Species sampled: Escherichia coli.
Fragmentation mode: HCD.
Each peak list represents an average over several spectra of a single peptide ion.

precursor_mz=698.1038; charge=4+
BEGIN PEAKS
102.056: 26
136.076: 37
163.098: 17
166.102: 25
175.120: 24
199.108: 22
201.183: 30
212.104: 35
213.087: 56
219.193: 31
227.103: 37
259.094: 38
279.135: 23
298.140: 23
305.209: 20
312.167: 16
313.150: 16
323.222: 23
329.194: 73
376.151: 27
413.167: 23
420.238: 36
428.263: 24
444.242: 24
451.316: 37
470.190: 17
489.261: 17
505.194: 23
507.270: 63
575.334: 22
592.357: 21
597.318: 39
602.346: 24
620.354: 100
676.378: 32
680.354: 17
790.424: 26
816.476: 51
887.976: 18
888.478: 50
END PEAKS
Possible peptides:
1. [+304.2054]-DSIPVPDYEPEADGIPNTFVPGR | firm
Calculated mass: 2788.3862 Da
Protein: 7-cyano-7-deazaguanine synthase (queC, P77756)
Protein positions: 77-99
Species: Escherichia coli
Order not shown by the fragments: P4-V5, P6-I15, P21-G22
Identified fragments:
620.354 → b3
329.194 → y3
507.270 → b2
213.087 → internal PD
816.476 → b5
136.076 → Imm-Y
227.103 → internal EP
420.238 → b1
212.104 → internal PN
676.378 → y6
376.151 → internal PDY
102.056 → Imm-E
790.424 → y7
602.346 → b3-H2O
428.263 → y4
175.120 → y1
444.242 → y8 2+
413.167 → internal PEAD
505.194 → internal PDYE
298.140 → internal PEA
575.334 → y5
199.108 → internal EP-CO
592.357 → a3
305.209 → intact tag
489.261 → b2-H2O
470.190 → internal PEADG
313.150 → internal PNT
312.167 → y3-NH3